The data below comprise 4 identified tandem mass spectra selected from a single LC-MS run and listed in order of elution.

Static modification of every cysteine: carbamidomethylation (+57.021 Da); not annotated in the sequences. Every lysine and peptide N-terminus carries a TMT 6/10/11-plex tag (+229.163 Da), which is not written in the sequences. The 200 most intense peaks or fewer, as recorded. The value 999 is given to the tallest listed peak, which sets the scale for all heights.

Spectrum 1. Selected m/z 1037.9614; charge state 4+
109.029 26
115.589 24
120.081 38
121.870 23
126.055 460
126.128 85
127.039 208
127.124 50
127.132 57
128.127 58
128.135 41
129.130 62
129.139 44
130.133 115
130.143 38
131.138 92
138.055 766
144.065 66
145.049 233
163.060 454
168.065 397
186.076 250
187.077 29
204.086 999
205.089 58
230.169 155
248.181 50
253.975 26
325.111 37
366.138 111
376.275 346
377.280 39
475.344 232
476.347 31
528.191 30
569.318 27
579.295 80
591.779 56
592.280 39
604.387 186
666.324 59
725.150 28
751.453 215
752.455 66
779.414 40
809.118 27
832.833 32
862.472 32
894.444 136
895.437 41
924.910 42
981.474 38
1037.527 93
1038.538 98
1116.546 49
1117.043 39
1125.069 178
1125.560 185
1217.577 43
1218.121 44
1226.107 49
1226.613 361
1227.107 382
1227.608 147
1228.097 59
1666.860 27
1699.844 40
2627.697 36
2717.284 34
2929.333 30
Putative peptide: FSDSLDSNSSTQFEVK with an N-glycan of about 1899 Da, composition not settled, taking the precursor as the M+1 isotope peak
Probability correct: 90%
Assigned peaks: 120.081 (immonium F), 126.128 (tag reporter), 127.124 (tag reporter), 127.132 (tag reporter), 128.127 (tag reporter), 128.135 (tag reporter), 129.130 (tag reporter), 129.139 (tag reporter), 130.133 (tag reporter), 130.143 (tag reporter), 131.138 (tag reporter), 138.055 (HexNAc fragment oxonium), 144.065 (HexNAc fragment oxonium), 168.065 (HexNAc-2H2O oxonium), 186.076 (HexNAc-H2O oxonium), 187.077 (HexNAc-H2O oxonium isotope), 204.086 (HexNAc oxonium), 205.089 (HexNAc oxonium isotope), 230.169 (cleaved tag), 366.138 (HexHexNAc oxonium), 376.275 (y1), 377.280 (y1 isotope), 475.344 (y2), 476.347 (y2 isotope), 528.191 (Hex2HexNAc oxonium), 579.295 (b3), 604.387 (y3), 666.324 (b4), 751.453 (y4), 752.455 (y4 isotope), 779.414 (b5), 894.444 (b6), 981.474 (b7), 1125.069 (Y0²⁺), 1226.613 (Y1²⁺), 1227.107 (Y1²⁺ isotope), 1227.608 (Y1²⁺ 2nd isotope)

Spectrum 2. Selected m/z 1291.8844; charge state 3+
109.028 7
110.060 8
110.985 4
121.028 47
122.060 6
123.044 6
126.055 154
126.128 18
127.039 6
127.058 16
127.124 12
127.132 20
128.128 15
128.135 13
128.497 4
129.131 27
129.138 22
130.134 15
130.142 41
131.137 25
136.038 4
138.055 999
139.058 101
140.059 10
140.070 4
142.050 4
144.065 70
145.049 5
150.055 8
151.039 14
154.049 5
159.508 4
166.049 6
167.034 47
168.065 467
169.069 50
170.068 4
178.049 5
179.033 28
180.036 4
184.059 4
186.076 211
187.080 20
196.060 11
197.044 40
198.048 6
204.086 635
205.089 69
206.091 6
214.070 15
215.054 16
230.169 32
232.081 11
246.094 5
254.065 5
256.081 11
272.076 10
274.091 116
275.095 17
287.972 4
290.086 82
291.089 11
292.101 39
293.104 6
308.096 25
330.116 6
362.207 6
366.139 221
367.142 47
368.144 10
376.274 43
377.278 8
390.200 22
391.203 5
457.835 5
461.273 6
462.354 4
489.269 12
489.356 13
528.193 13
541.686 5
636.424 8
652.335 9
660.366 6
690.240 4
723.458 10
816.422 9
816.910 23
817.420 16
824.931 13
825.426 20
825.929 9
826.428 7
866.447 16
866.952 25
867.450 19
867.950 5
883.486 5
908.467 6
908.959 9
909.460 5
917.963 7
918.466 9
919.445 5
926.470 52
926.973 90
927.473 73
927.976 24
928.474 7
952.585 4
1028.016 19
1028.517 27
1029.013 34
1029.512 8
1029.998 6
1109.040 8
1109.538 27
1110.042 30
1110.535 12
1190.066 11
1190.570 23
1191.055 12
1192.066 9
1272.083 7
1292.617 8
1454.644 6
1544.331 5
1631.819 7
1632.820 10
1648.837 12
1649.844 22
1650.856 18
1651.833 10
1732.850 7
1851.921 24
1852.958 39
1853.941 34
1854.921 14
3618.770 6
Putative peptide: CVYNCSFIK plus an N-glycan near 2223 Da; its composition is open, taking the precursor as the M+2 isotope peak
Probability correct: 90%
Assigned peaks: 126.128 (tag reporter), 127.124 (tag reporter), 127.132 (tag reporter), 128.128 (tag reporter), 128.135 (tag reporter), 129.131 (tag reporter), 129.138 (tag reporter), 130.134 (tag reporter), 130.142 (tag reporter), 131.137 (tag reporter), 138.055 (HexNAc fragment oxonium), 139.058 (HexNAc fragment oxonium isotope), 144.065 (HexNAc fragment oxonium), 168.065 (HexNAc-2H2O oxonium), 169.069 (HexNAc-2H2O oxonium isotope), 186.076 (HexNAc-H2O oxonium), 187.080 (HexNAc-H2O oxonium isotope), 204.086 (HexNAc oxonium), 205.089 (HexNAc oxonium isotope), 206.091 (HexNAc oxonium 2nd isotope), 230.169 (cleaved tag), 366.139 (HexHexNAc oxonium), 367.142 (HexHexNAc oxonium isotope), 368.144 (HexHexNAc oxonium 2nd isotope), 376.274 (y1), 377.278 (y1 isotope), 390.200 (b1), 391.203 (b1 isotope), 489.269 (b2), 489.356 (y2), 528.193 (Hex2HexNAc oxonium), 723.458 (y4), 824.931 (Y0²⁺), 825.426 (Y0²⁺ isotope), 825.929 (Y0²⁺ 2nd isotope), 826.428 (Y0²⁺ 3rd isotope), 926.470 (Y1²⁺), 926.973 (Y1²⁺ isotope), 927.473 (Y1²⁺ 2nd isotope), 927.976 (Y1²⁺ 3rd isotope), 1028.016 (Y2²⁺), 1028.517 (Y2²⁺ isotope), 1029.013 (Y2²⁺ 2nd isotope), 1029.512 (Y2²⁺ 3rd isotope), 1190.066 (Y4²⁺), 1190.570 (Y4²⁺ isotope), 1851.921 (Y1)

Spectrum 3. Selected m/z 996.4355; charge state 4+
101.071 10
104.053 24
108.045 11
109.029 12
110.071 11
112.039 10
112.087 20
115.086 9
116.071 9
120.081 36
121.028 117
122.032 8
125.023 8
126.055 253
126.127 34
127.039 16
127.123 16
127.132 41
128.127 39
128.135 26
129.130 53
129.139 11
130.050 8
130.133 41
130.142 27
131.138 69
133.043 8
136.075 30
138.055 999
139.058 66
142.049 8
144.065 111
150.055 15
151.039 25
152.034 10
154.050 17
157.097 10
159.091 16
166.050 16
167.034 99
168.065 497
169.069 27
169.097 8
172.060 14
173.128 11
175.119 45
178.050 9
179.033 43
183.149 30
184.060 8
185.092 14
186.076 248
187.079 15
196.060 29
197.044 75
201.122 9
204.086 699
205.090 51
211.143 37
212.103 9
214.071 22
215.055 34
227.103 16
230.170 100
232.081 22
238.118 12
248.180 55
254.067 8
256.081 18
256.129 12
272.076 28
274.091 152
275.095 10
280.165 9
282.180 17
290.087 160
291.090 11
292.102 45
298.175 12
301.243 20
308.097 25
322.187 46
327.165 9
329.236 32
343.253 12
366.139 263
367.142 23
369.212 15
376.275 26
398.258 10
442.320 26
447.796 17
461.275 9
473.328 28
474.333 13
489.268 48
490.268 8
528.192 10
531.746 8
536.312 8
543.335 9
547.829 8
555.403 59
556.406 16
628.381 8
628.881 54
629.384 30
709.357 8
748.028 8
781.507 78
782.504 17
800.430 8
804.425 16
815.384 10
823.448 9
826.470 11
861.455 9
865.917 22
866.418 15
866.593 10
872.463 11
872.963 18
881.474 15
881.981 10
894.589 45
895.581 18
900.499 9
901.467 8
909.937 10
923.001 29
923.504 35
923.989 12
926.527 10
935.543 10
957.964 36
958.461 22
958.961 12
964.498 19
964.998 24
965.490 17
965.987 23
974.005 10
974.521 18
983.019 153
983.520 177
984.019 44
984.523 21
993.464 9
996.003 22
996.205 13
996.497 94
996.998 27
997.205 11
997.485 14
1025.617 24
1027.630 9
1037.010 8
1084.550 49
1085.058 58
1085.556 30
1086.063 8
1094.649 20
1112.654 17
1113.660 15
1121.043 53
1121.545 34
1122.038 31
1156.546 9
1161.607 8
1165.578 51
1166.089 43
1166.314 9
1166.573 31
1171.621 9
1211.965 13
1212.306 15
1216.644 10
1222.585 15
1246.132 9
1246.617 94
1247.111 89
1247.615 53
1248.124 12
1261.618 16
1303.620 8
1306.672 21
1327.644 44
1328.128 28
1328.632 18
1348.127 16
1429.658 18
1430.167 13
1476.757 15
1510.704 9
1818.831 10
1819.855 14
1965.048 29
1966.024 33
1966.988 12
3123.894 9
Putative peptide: VCPFAGILEN(HexNAc4Hex5NeuAc1NeuGc1)GTVR
Probability correct: 90%
Modifications: an N-glycan of composition HexNAc4Hex5NeuAc1NeuGc1 on N10
Matched intensity: 63%
Assigned peaks: 112.087 (immonium R-NH3), 120.081 (immonium F), 126.127 (tag reporter), 127.123 (tag reporter), 127.132 (tag reporter), 128.127 (tag reporter), 128.135 (tag reporter), 129.130 (tag reporter), 129.139 (tag reporter), 130.133 (tag reporter), 130.142 (tag reporter), 131.138 (tag reporter), 133.043 (immonium C(cam)), 138.055 (HexNAc fragment oxonium), 139.058 (HexNAc fragment oxonium isotope), 144.065 (HexNAc fragment oxonium), 168.065 (HexNAc-2H2O oxonium), 169.069 (HexNAc-2H2O oxonium isotope), 173.128 (internal TV-CO), 175.119 (y1), 186.076 (HexNAc-H2O oxonium), 187.079 (HexNAc-H2O oxonium isotope), 201.122 (internal TV), 204.086 (HexNAc oxonium), 205.090 (HexNAc oxonium isotope), 230.170 (cleaved tag), 274.091 (NeuAc-H2O oxonium), 275.095 (NeuAc-H2O oxonium isotope), 290.087 (NeuGc-H2O oxonium), 291.090 (NeuGc-H2O oxonium isotope), 292.102 (NeuAc oxonium), 301.243 (a1), 308.097 (NeuGc oxonium), 329.236 (b1), 366.139 (HexHexNAc oxonium), 367.142 (HexHexNAc oxonium isotope), 489.268 (b2), 490.268 (b2 isotope), 804.425 (b5), 881.474 (Y0²⁺), 881.981 (Y0²⁺ isotope), 974.521 (b7), 983.019 (Y1²⁺), 983.520 (Y1²⁺ isotope), 984.019 (Y1²⁺ 2nd isotope), 984.523 (Y1²⁺ 3rd isotope), 1084.550 (Y2²⁺), 1085.058 (Y2²⁺ isotope), 1085.556 (Y2²⁺ 2nd isotope), 1086.063 (Y2²⁺ 3rd isotope), 1165.578 (Y3²⁺), 1166.089 (Y3²⁺ isotope), 1216.644 (b9), 1246.617 (Y4²⁺), 1247.111 (Y4²⁺ isotope), 1247.615 (Y4²⁺ 2nd isotope), 1248.124 (Y4²⁺ 3rd isotope), 1327.644 (Y5²⁺), 1965.048 (Y1)

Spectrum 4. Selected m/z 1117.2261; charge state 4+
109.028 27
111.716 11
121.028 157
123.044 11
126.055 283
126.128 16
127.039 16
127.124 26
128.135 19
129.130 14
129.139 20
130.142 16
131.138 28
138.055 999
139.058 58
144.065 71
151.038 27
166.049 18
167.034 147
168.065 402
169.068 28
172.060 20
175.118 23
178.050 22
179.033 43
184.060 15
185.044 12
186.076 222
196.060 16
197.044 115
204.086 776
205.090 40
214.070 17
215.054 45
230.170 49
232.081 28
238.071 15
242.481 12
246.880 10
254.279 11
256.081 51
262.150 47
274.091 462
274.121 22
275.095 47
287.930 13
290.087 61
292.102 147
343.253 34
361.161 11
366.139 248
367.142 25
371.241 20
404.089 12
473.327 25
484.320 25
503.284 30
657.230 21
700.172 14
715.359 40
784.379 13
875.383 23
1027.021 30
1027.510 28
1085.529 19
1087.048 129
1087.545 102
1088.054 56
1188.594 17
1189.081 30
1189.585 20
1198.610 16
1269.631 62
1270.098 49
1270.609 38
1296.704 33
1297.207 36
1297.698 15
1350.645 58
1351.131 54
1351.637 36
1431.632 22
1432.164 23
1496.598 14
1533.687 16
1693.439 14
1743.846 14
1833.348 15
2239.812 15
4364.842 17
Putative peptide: LCPDCPLLAPLN(HexNAc4Hex5NeuAc3)DSR
Probability correct: 90%
Modifications: an N-glycan of composition HexNAc4Hex5NeuAc3 on N12
Matched intensity: 70%
Assigned peaks: 126.128 (tag reporter), 127.124 (tag reporter), 128.135 (tag reporter), 129.130 (tag reporter), 129.139 (tag reporter), 130.142 (tag reporter), 131.138 (tag reporter), 138.055 (HexNAc fragment oxonium), 139.058 (HexNAc fragment oxonium isotope), 144.065 (HexNAc fragment oxonium), 168.065 (HexNAc-2H2O oxonium), 169.068 (HexNAc-2H2O oxonium isotope), 175.118 (y1), 186.076 (HexNAc-H2O oxonium), 204.086 (HexNAc oxonium), 205.090 (HexNAc oxonium isotope), 230.170 (cleaved tag), 262.150 (y2), 274.091 (NeuAc-H2O oxonium), 275.095 (NeuAc-H2O oxonium isotope), 292.102 (NeuAc oxonium), 343.253 (b1), 366.139 (HexHexNAc oxonium), 367.142 (HexHexNAc oxonium isotope), 503.284 (b2), 657.230 (HexHexNAcNeuAc oxonium), 715.359 (b4), 875.383 (b5), 1085.529 (b7), 1087.048 (Y1²⁺), 1087.545 (Y1²⁺ isotope), 1088.054 (Y1²⁺ 2nd isotope), 1188.594 (Y2²⁺), 1198.610 (b8), 1269.631 (b9), 1350.645 (Y4²⁺)

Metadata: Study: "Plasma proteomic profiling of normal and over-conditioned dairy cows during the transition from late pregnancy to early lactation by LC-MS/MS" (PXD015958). Derived from Bos taurus. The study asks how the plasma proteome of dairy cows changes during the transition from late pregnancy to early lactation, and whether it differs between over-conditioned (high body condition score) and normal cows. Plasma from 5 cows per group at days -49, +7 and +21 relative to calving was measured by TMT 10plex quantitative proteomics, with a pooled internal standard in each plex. The protease used was trypsin. Acquisition was done on Q Exactive Plus.